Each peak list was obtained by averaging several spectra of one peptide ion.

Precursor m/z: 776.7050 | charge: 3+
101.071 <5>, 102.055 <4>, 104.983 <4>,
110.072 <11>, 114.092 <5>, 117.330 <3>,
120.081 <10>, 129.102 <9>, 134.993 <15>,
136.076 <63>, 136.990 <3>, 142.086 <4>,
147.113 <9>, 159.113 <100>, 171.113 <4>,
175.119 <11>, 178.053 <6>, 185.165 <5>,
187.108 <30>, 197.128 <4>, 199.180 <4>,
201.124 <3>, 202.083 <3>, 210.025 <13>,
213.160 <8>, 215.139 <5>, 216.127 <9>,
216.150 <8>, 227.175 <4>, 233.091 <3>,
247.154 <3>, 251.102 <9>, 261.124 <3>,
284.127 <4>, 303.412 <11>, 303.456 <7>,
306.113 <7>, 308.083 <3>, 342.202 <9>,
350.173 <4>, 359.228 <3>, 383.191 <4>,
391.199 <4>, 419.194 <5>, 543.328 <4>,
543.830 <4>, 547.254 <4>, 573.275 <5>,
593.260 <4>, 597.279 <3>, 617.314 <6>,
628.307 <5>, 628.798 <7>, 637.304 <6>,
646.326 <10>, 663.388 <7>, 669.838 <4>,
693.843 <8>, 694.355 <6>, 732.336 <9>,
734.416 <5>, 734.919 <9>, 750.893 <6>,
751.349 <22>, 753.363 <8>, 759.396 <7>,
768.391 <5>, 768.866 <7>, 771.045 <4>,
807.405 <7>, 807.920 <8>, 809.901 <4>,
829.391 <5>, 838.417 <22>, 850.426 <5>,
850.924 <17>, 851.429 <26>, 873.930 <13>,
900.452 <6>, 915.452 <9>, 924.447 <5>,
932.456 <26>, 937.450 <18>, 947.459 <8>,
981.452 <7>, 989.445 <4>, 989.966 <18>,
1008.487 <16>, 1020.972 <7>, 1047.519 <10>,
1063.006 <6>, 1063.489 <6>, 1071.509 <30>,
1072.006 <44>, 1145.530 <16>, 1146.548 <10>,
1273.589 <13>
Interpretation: SVYDYSNLIQHASVGNNQYR
Confidence: high, 99%
Other possibilities: nothing close
Theoretical neutral mass: 2327.0931 Da; Matched intensity: 59%; Stretches of unproven order: S1-V2, N7-L8, G15-Y19
Ion assignments: 101.071 (immonium Q), 110.072 (immonium H), 136.076 (immonium Y), 159.113 (a2), 175.119 (y1), 187.108 (b2), 199.180 (internal-LI-CO), 202.083 (internal-SN), 227.175 (internal-LI), 233.091 (internal-YS-H2O), 251.102 (internal-YS), 350.173 (b3), 573.275 (y10 2+), 628.307 (y11-H2O 2+), 628.798 (y11-NH3 2+), 637.304 (y11 2+), 693.843 (y12 2+), 694.355 (y12 2+ 13C), 751.349 (y6), 771.045 (parent-NH3 3+), 807.405 (y14 2+), 807.920 (y14 2+ 13C), 850.426 (y7), 850.924 (y15 2+), 851.429 (y15 2+ 13C), 932.456 (y16 2+), 937.450 (y8), 981.452 (y17-NH3 2+), 989.966 (y17 2+), 1008.487 (y9), 1063.006 (y18-NH3 2+), 1071.509 (y18 2+), 1072.006 (y18 2+ 13C), 1145.530 (y10), 1146.548 (y10 13C), 1273.589 (y11)

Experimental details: Organism of origin: Escherichia coli. The peptide ions were fragmented by HCD.